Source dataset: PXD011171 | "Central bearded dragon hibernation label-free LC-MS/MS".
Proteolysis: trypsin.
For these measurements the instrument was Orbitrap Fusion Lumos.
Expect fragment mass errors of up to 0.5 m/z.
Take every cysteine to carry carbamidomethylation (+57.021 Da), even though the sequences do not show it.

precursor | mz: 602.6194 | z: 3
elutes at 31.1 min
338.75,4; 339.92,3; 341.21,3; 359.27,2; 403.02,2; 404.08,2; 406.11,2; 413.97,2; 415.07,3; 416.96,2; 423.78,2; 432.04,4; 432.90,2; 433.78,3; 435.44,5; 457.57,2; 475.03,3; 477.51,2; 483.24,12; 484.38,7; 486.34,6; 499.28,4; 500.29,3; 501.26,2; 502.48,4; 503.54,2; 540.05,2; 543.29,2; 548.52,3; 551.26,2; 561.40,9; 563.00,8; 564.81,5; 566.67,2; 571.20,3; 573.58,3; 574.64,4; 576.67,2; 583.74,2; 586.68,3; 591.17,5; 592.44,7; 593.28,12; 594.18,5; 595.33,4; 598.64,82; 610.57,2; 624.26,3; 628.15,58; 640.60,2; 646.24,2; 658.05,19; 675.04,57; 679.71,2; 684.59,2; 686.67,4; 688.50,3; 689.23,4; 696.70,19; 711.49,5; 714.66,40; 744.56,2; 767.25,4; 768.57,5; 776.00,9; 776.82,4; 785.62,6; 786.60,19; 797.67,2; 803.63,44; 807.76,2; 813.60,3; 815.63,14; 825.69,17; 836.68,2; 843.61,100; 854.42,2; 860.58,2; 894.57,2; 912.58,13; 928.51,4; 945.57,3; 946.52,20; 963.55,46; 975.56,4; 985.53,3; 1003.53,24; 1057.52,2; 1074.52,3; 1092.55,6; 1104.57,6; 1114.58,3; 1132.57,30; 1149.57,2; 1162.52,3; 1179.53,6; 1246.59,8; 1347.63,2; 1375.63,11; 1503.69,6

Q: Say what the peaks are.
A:
803.63: y_6
963.55: y_7 +C
1092.55: y_8 +E
1179.53: y_9 +S
711.49: y_11^2+ +LE
776.00: y_12^2+ +E
714.66: b_6
843.61: b_7 +E
1003.53: b_8 +C
502.48: b_8^2+
1132.57: b_9 +E
1246.59: b_10 +N
1375.63: b_11 +E
688.50: b_11^2+
1503.69: b_12 +Q
946.52: y_7-17
1074.52: y_8-18
985.53: b_8-18
1114.58: b_9-18

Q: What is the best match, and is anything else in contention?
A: VRELESECENEQKR - 99%